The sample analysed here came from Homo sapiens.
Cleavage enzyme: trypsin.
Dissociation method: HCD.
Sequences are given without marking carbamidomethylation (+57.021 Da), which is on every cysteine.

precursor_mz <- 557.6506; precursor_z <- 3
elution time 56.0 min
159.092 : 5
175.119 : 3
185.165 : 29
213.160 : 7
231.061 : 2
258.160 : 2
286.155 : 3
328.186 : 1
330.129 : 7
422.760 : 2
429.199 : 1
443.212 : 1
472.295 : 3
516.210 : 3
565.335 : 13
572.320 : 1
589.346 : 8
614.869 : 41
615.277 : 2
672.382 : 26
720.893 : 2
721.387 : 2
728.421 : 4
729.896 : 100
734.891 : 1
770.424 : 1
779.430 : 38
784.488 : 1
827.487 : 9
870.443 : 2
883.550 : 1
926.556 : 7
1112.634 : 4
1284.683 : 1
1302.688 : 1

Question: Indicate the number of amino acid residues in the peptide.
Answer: 14 residues.

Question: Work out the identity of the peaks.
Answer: 175.119 [y1 +R], 589.346 [y5], 422.760 [y7++ +VR], 472.295 [y8++ +V], 565.335 [y9++ +W], 614.869 [y10++ +V], 672.382 [y11++ +D], 729.896 [y12++ +D], 779.430 [y13++ +V], 213.160 [b2 +IV], 328.186 [b3 +D], 443.212 [b4 +D], 572.320 [y5-NH3], 728.421 [y6-NH3], 827.487 [y7-NH3], 926.556 [y8-NH3], 1112.634 [y9-NH3], 720.893 [y12-H2O++], 721.387 [y12-NH3++], 770.424 [y13-H2O++], 185.165 [a2], 231.061 [int DD], 258.160 [int VW-CO], 286.155 [int VW], 330.129 [int VDD], 429.199 [int VDDV], 516.210 [int DDVW], 159.092 [imm. W]

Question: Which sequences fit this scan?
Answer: IVDDVWVVRPLFGR
Confidence: near certain, 99%
Other candidates: n/a

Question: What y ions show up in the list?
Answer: y1, y5, y7, y8, y9, y10, y11, y12 and y13.

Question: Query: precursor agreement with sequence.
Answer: The error is -0.3 ppm, given a calculated m/z of 557.6507.

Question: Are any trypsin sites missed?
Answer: Missed cleavages: none.